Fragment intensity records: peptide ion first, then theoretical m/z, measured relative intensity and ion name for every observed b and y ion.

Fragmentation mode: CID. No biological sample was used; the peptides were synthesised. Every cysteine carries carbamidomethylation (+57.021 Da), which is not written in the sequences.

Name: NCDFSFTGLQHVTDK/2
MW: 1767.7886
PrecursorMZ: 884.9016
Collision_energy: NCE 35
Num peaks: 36
262.140 6 y2
275.081 12 b2
363.187 36 y3
390.108 30 b3
420.732 1 y7^2+
449.243 2 y8^2+
462.256 20 y4
537.176 18 b4
573.301 4 y10^2+
599.315 52 y5
616.817 7 y11^2+
624.208 13 b5
654.277 6 b11^2+
690.351 35 y12^2+
703.812 4 b12^2+
727.373 36 y6
747.865 19 y13^2+
754.335 14 b13^2+
771.277 40 b6
811.849 15 b14^2+
827.880 21 y14^2+
840.457 31 y7
872.324 8 b7
897.479 72 y8
929.346 2 b8
998.527 100 y9
1042.430 10 b9
1145.595 72 y10
1170.488 15 b10
1232.627 98 y11
1307.547 20 b11
1379.695 55 y12
1406.616 54 b12
1494.722 32 y13
1507.663 14 b13
1622.690 17 b14

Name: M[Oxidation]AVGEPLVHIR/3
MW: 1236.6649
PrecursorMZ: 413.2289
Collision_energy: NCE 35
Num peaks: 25
175.119 2 y1
213.135 4 y3^2+
219.080 19 b2
262.669 6 y4^2+
288.203 3 y2
318.148 27 b3
319.211 4 y5^2+
367.737 70 y6^2+
375.170 2 b4
425.262 11 y3
432.259 1 y7^2+
460.769 100 y8^2+
475.742 2 b9^2+
504.212 6 b5
510.303 62 y9^2+
524.330 10 y4
532.284 1 b10^2+
545.822 10 y10^2+
601.265 3 b6
637.414 1 y5
714.349 5 b7
734.467 5 y6
813.417 1 b8
863.510 1 y7
920.531 1 y8

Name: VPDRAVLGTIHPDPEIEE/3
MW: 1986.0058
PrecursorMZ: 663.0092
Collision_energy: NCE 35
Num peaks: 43
234.632 1 b4^2+
270.150 1 b5^2+
277.103 5 y2
312.155 1 b3
319.685 1 b6^2+
376.227 1 b7^2+
390.187 1 y3
404.737 1 b8^2+
455.261 1 b9^2+
468.257 1 b4
483.214 1 y8^2+
511.803 1 b10^2+
519.230 1 y4
539.294 1 b5
539.756 1 y9^2+
580.333 1 b11^2+
590.280 1 y10^2+
616.282 2 y5
618.791 1 y11^2+
628.859 1 b12^2+
638.362 1 b6
675.333 1 y12^2+
686.373 6 b13^2+
724.867 1 y13^2+
734.899 1 b14^2+
751.446 1 b7
760.386 1 y14^2+
799.420 24 b15^2+
808.468 1 b8
828.362 1 y7
838.436 1 y15^2+
855.962 100 b16^2+
909.515 1 b9
920.484 85 b17^2+
944.476 1 y17^2+
965.421 1 y8
1022.599 1 b10
1078.505 1 y9
1159.658 1 b11
1179.553 1 y10
1236.574 1 y11
1349.658 1 y12
1371.738 1 b13

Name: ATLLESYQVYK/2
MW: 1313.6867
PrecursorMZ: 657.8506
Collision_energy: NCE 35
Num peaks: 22
286.176 10 b3
310.176 21 y2
394.203 1 y6^2+
399.260 20 b4
409.245 17 y3
458.724 1 y7^2+
515.266 3 y8^2+
528.303 20 b5
537.303 19 y4
571.808 44 y9^2+
615.335 9 b6
622.332 4 y10^2+
700.366 24 y5
778.398 7 b7
787.398 65 y6
906.457 10 b8
916.441 100 y7
1005.525 20 b9
1029.525 41 y8
1142.609 12 y9
1168.589 15 b10
1243.657 1 y10

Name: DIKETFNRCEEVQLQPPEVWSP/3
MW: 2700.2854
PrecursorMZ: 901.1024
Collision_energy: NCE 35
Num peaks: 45
294.155 1 b5^2+
357.213 1 b3
367.690 1 b6^2+
389.182 1 y3
486.256 1 b4
488.250 1 y4
587.304 1 b5
617.293 1 y5
647.298 1 b10^2+
711.820 1 b11^2+
714.346 1 y6
734.372 1 b6
761.354 4 b12^2+
811.398 40 y7
825.383 5 b13^2+
848.415 2 b7
881.925 8 b14^2+
927.446 1 y15^2+
939.457 3 y8
945.954 100 b15^2+
984.468 1 y16^2+
994.481 1 b16^2+
1004.516 1 b8
1043.007 1 b17^2+
1052.541 1 y9
1107.528 4 b18^2+
1108.526 2 y18^2+
1157.063 13 b19^2+
1164.547 1 b9
1173.047 1 y19^2+
1180.600 1 y10
1237.094 1 y20^2+
1250.102 20 b20^2+
1279.668 1 y11
1293.589 24 b10
1293.618 24 b21^2+
1293.636 24 y21^2+
1408.711 1 y12
1422.632 1 b11
1521.700 1 b12
1537.753 1 y13
1649.759 1 b13
1697.784 1 y14
1762.843 1 b14
1890.901 1 b15

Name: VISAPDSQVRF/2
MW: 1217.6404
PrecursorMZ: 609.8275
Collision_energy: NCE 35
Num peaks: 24
213.160 19 b2
300.192 8 b3
322.187 9 y2
371.229 9 b4
376.190 1 y6^2+
421.256 6 y3
424.717 35 y7^2+
460.235 7 y8^2+
468.282 1 b5
503.751 22 y9^2+
527.288 18 b10^2+
549.314 2 y4
560.293 6 y10^2+
583.309 1 b6
636.346 4 y5
670.341 1 b7
751.373 3 y6
798.399 2 b8
848.426 100 y7
897.468 5 b9
919.463 12 y8
1006.495 76 y9
1053.569 1 b10
1119.579 1 y10

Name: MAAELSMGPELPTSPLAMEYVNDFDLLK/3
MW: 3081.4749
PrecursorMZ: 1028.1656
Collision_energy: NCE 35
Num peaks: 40
318.192 1 y5^2+
373.281 1 y3
403.165 5 b4
482.261 1 y8^2+
488.308 3 y4
516.249 11 b5
563.793 1 y9^2+
603.281 11 b6
628.314 1 y10^2+
635.376 5 y5
729.353 2 y12^2+
734.321 8 b7
750.403 2 y6
785.895 1 y13^2+
791.343 9 b8
834.421 1 y14^2+
864.446 10 y7
877.937 2 y15^2+
888.395 1 b9
928.461 3 y16^2+
963.515 12 y8
1017.438 12 b10
1126.578 9 y9
1130.522 12 b11
1227.575 2 b12
1255.620 10 y10
1328.622 1 b13
1386.661 7 y11
1405.187 2 y25^2+
1415.655 2 b14
1457.698 4 y12
1512.707 100 b15
1570.782 1 y13
1667.835 1 y14
1696.828 1 b17
1754.867 1 y15
1827.869 1 b18
1855.915 1 y16
1952.967 1 y17
1956.911 1 b19

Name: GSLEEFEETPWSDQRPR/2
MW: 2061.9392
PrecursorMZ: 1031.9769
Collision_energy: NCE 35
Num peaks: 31
387.187 1 b4
428.273 2 y3
516.230 2 b5
521.265 6 y8^2+
556.331 100 y4
571.789 7 y9^2+
636.310 12 y10^2+
663.298 3 b6
671.358 4 y5
700.831 3 y11^2+
758.390 3 y6
774.365 27 y12^2+
792.341 2 b7
838.887 21 y13^2+
896.395 3 b15^2+
903.408 10 y14^2+
921.384 6 b8
944.470 2 y7
944.921 2 b16^2+
959.950 6 y15^2+
1003.466 7 y16^2+
1041.522 5 y8
1142.570 14 y9
1271.613 5 y10
1305.563 3 b11
1392.595 3 b12
1400.655 1 y11
1507.622 25 b13
1547.724 1 y12
1791.782 6 b15
1888.835 2 b16